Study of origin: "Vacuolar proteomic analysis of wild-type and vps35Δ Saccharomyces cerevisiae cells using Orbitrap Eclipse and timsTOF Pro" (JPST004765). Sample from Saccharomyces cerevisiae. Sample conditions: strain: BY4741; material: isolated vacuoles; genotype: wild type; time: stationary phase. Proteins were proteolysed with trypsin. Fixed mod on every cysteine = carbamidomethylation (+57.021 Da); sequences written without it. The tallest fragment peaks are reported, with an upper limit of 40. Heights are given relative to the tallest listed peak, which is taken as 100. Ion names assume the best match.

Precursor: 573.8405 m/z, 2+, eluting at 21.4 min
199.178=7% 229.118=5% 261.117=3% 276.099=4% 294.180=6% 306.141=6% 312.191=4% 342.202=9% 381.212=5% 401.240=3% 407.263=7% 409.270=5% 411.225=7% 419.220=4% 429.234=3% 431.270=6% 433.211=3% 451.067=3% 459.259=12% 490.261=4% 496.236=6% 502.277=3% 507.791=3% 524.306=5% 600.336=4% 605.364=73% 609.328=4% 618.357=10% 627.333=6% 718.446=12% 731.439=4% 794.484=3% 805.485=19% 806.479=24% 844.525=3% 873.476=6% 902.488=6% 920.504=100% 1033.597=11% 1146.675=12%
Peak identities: 199.178 a2, 229.118 int(ID), 294.180 y2, 312.191 int(IPT), 342.202 b3, 401.240 a4, 407.263 y3, 411.225 b4-H2O, 429.234 b4, 459.259 int(PTIF), 524.306 b5-H2O, 605.364 y5, 718.446 y6, 805.485 y7, 902.488 y8-H2O, 920.504 y8, 1033.597 y9, 1146.675 p
Assignment: IIDSIPTIFK
P(correct): 0.99
PTMs: none
Chemical formula: C55H91N11O15
Calculated mass: 1145.6696 Da
Mass error: -2.8 ppm
Intensity explained: 72%
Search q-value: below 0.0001
Protein match: Protein FMP27, mitochondrial (FMP27, Q06179)
Position in protein: 1012-1021
Neutral mass: 1145.666 Da